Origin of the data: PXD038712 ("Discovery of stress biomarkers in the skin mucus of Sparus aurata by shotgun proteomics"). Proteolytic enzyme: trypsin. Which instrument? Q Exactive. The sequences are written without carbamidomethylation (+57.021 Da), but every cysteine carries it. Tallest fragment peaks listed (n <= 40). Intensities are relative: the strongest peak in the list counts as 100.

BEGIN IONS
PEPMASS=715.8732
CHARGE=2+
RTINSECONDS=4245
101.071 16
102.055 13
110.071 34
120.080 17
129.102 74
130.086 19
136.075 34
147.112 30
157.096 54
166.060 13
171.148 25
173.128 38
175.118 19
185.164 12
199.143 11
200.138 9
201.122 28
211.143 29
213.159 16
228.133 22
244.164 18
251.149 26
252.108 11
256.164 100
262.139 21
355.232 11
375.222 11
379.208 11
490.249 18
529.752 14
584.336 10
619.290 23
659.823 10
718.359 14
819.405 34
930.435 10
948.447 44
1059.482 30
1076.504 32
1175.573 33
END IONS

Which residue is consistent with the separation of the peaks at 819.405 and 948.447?
The step is 129.042; glutamate (E) has residue mass 129.043 and matches it.

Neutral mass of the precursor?
First m/z − 1.00728, then × 2: 1429.732 Da.

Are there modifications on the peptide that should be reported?
No modifications to list.

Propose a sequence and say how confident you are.
GVVVQETVEDIDK (0.99)

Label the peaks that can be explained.
256.164	b3
129.102	a2
157.096	b2
948.447	y8
173.128	TV-CO internal
819.405	y7
1175.573	y10
1076.504	y9
1059.482	y9-NH3
147.112	y1
201.122	TV internal
171.148	VV-CO internal
619.290	y5
228.133	VQ internal
262.139	y2
130.086	y1-NH3
490.249	y4
101.071	Imm-Q
529.752	y9-H2O++
718.359	y6
102.055	Imm-E
199.143	VV internal
355.232	b4
375.222	y3
930.435	y8-H2O
200.138	VQ-CO internal